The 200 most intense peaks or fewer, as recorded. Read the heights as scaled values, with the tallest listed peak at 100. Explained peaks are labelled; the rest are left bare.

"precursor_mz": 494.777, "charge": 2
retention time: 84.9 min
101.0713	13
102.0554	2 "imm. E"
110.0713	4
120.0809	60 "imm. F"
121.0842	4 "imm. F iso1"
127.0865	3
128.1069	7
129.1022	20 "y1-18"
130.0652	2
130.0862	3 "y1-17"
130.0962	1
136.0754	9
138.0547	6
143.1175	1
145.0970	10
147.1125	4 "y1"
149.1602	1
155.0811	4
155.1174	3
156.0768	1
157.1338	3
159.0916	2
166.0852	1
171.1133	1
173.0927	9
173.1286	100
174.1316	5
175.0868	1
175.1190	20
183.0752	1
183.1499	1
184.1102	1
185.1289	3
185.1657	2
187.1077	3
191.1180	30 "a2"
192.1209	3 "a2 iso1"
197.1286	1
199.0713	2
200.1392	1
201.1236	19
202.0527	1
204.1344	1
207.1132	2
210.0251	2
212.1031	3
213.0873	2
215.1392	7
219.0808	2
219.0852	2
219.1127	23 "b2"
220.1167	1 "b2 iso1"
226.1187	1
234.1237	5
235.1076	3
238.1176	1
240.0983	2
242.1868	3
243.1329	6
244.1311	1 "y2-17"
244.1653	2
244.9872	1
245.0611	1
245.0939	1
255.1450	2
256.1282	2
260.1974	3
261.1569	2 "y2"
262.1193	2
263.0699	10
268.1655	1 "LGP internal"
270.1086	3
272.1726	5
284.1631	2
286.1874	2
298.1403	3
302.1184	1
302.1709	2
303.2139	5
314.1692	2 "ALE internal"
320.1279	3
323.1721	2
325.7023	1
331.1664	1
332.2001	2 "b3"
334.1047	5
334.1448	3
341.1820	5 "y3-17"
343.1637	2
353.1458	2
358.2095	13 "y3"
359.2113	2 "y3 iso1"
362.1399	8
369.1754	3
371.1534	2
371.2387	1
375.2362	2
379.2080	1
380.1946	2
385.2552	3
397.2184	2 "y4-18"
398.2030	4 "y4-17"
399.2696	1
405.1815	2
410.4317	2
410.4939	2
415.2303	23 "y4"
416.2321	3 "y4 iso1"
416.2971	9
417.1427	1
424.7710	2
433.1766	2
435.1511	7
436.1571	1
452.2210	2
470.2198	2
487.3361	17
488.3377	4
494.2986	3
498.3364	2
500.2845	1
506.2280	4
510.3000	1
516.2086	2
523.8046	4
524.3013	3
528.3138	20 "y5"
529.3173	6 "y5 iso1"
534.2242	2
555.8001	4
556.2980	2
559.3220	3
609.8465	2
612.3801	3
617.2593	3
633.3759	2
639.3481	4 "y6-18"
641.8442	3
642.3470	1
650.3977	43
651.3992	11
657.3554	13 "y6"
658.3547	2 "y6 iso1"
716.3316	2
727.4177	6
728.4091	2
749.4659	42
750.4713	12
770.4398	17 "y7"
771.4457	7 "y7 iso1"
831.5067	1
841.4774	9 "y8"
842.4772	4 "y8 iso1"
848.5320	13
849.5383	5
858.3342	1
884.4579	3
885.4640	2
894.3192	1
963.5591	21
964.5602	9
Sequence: FALELGPNK 0.99
Modified residues: none
Theoretical neutral mass: 987.5389 Da
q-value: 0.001
Neutral mass: 987.539 Da
Termini: one end was not made by the enzyme
Residues whose order the peaks leave open: none

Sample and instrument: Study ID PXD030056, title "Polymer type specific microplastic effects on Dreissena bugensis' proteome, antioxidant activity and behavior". Derived from Dreissena rostriformis bugensis. Digestion of the proteins employed trypsin. Tandem mass spectra were obtained on Q Exactive HF-X.